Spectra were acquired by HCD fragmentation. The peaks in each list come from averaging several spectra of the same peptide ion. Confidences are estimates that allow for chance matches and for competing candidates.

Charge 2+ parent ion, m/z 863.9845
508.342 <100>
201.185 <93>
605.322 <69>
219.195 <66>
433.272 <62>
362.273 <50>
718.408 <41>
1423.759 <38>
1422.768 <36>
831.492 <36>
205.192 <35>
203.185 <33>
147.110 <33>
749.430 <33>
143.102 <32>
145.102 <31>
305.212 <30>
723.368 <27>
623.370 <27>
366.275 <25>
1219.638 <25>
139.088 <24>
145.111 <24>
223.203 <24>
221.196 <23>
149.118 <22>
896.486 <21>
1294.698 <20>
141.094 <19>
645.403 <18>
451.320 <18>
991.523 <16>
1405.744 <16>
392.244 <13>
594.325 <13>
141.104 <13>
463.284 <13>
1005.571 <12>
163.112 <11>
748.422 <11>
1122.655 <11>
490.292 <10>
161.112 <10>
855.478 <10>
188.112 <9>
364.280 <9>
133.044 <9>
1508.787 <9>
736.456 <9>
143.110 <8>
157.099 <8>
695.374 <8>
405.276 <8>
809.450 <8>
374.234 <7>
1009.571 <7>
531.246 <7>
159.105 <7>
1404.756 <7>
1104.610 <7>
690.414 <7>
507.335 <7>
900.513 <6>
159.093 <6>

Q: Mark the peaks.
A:
  451.320 y1 +K[+304.2054]
  508.342 y2 +G
  623.370 y3 +D
  736.456 y4 +L
  896.486 y5 +C[+57.0215]
  1009.571 y6 +I
  1122.655 y7 +L
  1294.698 y9 +GD
  433.272 b1 +[+304.2054]-Q
  490.292 b2 +G
  605.322 b3 +D
  718.408 b4 +L
  831.492 b5 +I
  991.523 b6 +C[+57.0215]
  1104.610 b7 +L
  1219.638 b8 +D
  405.276 a1
  690.414 a4
  855.478 precursor-NH3^2
  133.044 C(cam) immonium
  305.212 tag ion

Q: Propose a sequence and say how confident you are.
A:
#1 [+304.2054]-QGDLIC[+57.0215]LDGK[+304.2054] - firm, 99%

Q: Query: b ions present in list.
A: b1, b2, b3, b4, b5, b6, b7 and b8.